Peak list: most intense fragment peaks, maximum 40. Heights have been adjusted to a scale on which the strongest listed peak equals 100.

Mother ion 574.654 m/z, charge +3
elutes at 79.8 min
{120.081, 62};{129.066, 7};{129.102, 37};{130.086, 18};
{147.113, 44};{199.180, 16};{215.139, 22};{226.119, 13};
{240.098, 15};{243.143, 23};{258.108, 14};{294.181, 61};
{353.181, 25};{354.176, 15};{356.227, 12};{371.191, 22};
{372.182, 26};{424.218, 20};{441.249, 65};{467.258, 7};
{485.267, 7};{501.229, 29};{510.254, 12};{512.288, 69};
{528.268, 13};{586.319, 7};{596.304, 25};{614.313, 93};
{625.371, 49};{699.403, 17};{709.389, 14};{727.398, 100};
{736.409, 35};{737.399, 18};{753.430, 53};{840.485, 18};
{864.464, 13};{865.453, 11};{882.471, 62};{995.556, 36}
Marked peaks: 147.11 (y1) | 294.18 (y2) | 441.25 (y3) | 512.29 (y4) | 625.37 (y5) | 753.43 (y6) | 882.47 (y7) | 995.56 (y8) | 243.14 (b2) | 501.23 (b4) | 614.31 (b5) | 727.40 (b6) | 840.49 (b7) | 485.27 (b8 2+) | 129.10 (y1-H2O) | 130.09 (y1-NH3) | 736.41 (y6-NH3) | 864.46 (y7-H2O) | 865.45 (y7-NH3) | 226.12 (b2-NH3) | 354.18 (b3-H2O) | 596.30 (b5-H2O) | 709.39 (b6-H2O) | 586.32 (a5) | 699.40 (a6) | 240.10 (internal EQ-H2O) | 258.11 (internal EQ) | 353.18 (internal LEQ-H2O) | 371.19 (internal LEQ) | 120.08 (imm F)
Likeliest peptide: NKEELILEQLAFFK
Reliability: very high, 99%
Next best: none close
Modifications: none | Chemical formula: C81H128N18O23 | Share of listed intensity explained: 87% | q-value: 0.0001 | Observed mass: 1720.940 Da

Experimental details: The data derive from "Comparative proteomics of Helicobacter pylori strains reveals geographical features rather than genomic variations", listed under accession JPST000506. The digesting enzyme was trypsin.